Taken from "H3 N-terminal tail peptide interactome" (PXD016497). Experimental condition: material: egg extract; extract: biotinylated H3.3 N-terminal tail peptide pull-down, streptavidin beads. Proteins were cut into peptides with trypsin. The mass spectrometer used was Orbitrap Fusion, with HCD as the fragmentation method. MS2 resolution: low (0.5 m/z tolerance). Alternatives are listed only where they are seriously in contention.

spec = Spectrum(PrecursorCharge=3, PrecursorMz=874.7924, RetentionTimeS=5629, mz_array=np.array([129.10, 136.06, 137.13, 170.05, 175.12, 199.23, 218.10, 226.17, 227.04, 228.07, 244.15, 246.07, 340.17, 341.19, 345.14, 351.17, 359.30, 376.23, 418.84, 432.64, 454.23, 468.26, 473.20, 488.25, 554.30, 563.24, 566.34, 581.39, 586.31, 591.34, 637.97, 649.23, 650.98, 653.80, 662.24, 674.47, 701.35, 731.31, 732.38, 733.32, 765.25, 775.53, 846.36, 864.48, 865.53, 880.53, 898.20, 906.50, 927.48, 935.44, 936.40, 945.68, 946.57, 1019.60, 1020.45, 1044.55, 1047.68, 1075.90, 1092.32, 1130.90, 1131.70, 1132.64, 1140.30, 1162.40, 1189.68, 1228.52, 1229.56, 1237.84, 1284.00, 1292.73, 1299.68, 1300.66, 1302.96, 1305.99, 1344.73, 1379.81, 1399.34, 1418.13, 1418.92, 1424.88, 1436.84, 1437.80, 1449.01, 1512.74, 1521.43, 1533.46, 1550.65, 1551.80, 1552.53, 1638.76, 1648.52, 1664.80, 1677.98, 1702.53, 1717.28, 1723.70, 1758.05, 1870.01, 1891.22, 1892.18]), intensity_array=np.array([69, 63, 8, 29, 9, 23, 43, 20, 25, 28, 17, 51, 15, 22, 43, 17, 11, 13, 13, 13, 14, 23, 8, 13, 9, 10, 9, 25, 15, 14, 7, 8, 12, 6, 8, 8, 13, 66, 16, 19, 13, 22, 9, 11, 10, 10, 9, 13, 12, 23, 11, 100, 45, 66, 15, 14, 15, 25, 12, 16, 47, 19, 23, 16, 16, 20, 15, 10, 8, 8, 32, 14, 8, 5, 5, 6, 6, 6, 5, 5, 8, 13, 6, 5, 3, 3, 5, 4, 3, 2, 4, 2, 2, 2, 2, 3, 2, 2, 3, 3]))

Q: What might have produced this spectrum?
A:
#1 NMVQLFPQDLHAALVTLPEEASAK 99%

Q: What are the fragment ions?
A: 218.10: y2+ +AK, 376.23: y4+ +AS, 731.31: y7+ +PEE, 1044.55: y10+ +VTL, 1228.52: y12+ +AL, 1299.68: y13+ +A, 1436.84: y14+ +H, 775.53: y15++ +L, 1664.80: y16+ +D, 945.68: y18++ +PQ, 1075.90: y20++ +LF, 246.07: b2+ +NM, 345.14: b3+ +V, 473.20: b4+ +Q, 586.31: b5+ +L, 662.24: b11++, 1677.98: b15+, 129.10: y1-H2O+, 488.25: y5-NH3+, 927.48: y9-H2O+, 228.07: b2-H2O+, 733.32: b6+ or b13++, 732.38: y7+ isotope, 1229.56: y12+ isotope, 1300.66: y13+ isotope

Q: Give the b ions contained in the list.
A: b2, b3, b4, b5, b11 and b15.

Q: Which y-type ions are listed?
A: y2, y4, y7, y10, y12, y13, y14, y15, y16, y18 and y20.

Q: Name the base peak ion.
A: m/z: 945.68 | Ion: y18++ | Description: the last 18 residues (PQDLHAALVTLPEEASAK), charge 2+

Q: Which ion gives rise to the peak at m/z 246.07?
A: m/z: 246.07 | Ion: b2+ | Description: the first 2 residues (NM), charge 1+